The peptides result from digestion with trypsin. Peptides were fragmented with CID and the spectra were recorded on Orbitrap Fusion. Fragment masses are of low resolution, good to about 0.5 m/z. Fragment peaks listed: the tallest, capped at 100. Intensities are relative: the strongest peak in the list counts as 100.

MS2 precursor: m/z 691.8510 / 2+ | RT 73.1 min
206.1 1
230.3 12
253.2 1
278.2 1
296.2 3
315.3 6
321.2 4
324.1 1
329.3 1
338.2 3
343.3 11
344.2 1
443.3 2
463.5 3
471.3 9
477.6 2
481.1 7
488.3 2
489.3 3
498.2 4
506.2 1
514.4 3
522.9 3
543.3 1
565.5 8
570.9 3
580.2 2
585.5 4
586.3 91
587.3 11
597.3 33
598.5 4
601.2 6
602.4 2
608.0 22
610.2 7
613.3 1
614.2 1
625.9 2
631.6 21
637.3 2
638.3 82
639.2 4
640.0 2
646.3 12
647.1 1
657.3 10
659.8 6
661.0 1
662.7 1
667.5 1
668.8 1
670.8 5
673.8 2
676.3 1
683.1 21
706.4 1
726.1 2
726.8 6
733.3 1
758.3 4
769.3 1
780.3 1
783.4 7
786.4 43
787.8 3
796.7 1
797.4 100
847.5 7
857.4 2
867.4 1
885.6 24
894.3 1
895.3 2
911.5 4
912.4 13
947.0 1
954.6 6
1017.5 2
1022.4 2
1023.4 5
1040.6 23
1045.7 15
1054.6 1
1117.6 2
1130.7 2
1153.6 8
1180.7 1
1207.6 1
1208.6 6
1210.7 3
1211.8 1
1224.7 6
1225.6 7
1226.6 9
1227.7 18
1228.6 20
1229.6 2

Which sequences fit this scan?
(+229.16)-LQDAEVC(+57.02)YR
ID confidence: 99%
Competing matches: none

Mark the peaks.
315.3 = a1; 321.2 = y2-NH3; 338.2 = y2; 343.3 = b1; 443.3 = a2; 471.3 = b2; 498.2 = y3; 580.2 = y4-NH3; 586.3 = b3; 587.3 = b3 13C; 597.3 = y4; 657.3 = b4; 683.1 = p-H2O(2+); 786.4 = b5; 797.4 = y6; 885.6 = b6; 912.4 = y7; 1017.5 = a7; 1022.4 = y8-H2O; 1023.4 = y8-NH3; 1040.6 = y8; 1045.7 = b7; 1208.6 = b8

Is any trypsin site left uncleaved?
Count: 0.

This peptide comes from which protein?
N-terminal acetyltransferase A complex auxiliary subunit NAA15 (PAPYR_9584, A0ABQ8UAQ7), residues 250 to 258.